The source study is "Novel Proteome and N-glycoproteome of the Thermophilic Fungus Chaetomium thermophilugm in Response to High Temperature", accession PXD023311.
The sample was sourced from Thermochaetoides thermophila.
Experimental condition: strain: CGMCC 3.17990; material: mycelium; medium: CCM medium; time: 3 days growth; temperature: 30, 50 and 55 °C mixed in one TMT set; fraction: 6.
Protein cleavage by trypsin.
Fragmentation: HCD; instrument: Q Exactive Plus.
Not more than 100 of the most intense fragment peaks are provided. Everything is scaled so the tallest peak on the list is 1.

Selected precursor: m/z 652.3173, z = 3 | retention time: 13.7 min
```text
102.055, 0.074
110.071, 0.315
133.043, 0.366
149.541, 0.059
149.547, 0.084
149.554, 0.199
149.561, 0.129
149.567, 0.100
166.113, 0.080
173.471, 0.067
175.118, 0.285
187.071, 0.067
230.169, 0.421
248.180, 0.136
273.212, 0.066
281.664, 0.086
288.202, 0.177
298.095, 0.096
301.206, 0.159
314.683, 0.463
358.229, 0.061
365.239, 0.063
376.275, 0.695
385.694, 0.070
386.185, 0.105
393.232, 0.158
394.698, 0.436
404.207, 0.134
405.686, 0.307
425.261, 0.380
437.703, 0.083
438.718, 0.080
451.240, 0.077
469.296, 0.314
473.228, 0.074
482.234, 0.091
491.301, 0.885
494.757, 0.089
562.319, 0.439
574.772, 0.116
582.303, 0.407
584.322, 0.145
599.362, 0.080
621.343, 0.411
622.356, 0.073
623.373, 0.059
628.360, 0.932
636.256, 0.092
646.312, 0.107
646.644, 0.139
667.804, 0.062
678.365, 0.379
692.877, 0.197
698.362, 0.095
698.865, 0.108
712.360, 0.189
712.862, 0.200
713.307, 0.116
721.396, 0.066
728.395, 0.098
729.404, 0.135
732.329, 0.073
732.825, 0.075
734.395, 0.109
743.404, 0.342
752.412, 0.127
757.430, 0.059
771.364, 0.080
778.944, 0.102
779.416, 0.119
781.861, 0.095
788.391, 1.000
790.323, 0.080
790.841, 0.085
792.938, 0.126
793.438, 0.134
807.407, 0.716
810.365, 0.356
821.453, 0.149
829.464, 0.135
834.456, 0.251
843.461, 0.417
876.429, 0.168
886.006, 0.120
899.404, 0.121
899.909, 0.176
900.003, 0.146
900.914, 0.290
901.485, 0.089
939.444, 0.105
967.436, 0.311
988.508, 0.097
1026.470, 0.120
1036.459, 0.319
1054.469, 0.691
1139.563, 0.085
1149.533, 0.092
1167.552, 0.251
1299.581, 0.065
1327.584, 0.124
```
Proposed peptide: [+229.1629]-YVEGEC[+57.0215]SIC[+57.0215]HDK[+229.1629]
Confidence: very high, 99%
Modifications: a TMT 6/10/11-plex tag on the N-terminus, carbamidomethylation on C6, carbamidomethylation on C9 and a TMT 6/10/11-plex tag on K12
Mass error: -1.5 ppm
Matched intensity: 54%
Cleavages seen: 11 of 11
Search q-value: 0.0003
Stretches of unproven order: none
Matched peaks:
mz,ion
102.06,imm E
110.07,imm H
133.04,imm C(cam)
187.07,int EG
230.17,intact tag
298.10,int C[+57.0215]H
314.68,y3++
365.24,a1
376.28,y1
385.69,y4-H2O++
386.19,y4-NH3++
393.23,b1
394.70,y4++
451.24,y5++
491.30,y2
494.76,y6++
574.77,y7++
621.34,b3
628.36,y3
646.31,p-H2O+++
646.64,p-NH3+++
667.80,y9++
678.37,b4
732.33,y10++
732.83,b10++
771.36,y4-NH3
779.42,a5
781.86,y11++
788.39,y4
807.41,b5
939.44,a6
967.44,b6
988.51,y6
1026.47,a7
1036.46,b7-H2O
1054.47,b7
1139.56,a8
1149.53,b8-H2O
1167.55,b8
1299.58,a9
1327.58,b9